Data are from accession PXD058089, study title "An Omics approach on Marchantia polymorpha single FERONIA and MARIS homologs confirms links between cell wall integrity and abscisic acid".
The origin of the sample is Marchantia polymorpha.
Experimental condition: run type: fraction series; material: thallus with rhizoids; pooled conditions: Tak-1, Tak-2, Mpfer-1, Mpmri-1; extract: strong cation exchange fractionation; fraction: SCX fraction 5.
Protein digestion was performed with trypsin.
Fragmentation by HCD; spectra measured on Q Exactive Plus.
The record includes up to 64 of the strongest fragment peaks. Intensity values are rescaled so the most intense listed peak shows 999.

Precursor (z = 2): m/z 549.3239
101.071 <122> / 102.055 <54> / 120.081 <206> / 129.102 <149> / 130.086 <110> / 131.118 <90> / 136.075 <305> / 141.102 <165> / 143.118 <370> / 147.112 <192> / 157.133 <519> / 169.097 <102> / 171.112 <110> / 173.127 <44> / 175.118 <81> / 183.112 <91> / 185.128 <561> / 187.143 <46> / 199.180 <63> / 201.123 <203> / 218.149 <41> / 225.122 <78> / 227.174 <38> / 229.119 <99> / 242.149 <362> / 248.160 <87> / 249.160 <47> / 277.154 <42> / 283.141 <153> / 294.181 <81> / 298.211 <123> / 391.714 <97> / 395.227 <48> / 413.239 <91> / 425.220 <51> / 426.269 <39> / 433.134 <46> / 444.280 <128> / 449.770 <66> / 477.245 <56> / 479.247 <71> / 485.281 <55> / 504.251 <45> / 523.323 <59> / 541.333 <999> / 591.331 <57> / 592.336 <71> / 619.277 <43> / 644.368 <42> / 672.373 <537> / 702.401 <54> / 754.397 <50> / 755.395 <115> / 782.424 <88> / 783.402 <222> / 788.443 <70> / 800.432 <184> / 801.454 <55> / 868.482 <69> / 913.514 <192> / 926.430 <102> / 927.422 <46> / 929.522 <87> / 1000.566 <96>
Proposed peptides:
1) ALLQMPPVTK 99%
PTMs: none; Molecular formula: C50H88N12O13S; Monoisotopic mass: 1096.6315 Da; Precursor mass error: +1.6 ppm; Bonds covered: 7 of 9; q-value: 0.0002; Source protein: V-SNARE coiled-coil homology domain-containing protein (AXG93_4776s1060, A0A176VS82); Position in protein: 469-478; Neutral mass: 1096.633 Da; Order not shown by the fragments: A1-L2, P7-V8
Peak annotations:
* 101.071 = imm Q
* 129.102 = y1-H2O
* 130.086 = y1-NH3
* 147.112 = y1
* 157.133 = a2
* 173.127 = int. VT-CO
* 183.112 = int. VT-H2O
* 185.128 = b2
* 199.180 = int. LL-CO
* 201.123 = int. VT
* 227.174 = int. LL
* 242.149 = int. LQ
* 248.160 = y2
* 294.181 = int. PPV
* 298.211 = b3
* 391.714 = y7-H2O²⁺
* 395.227 = int. PPVT
* 425.220 = int. MPPV
* 426.269 = b4
* 444.280 = y4
* 523.323 = y5-H2O
* 541.333 = y5
* 672.373 = y6
* 782.424 = y7-H2O
* 783.402 = y7-NH3
* 800.432 = y7
* 913.514 = y8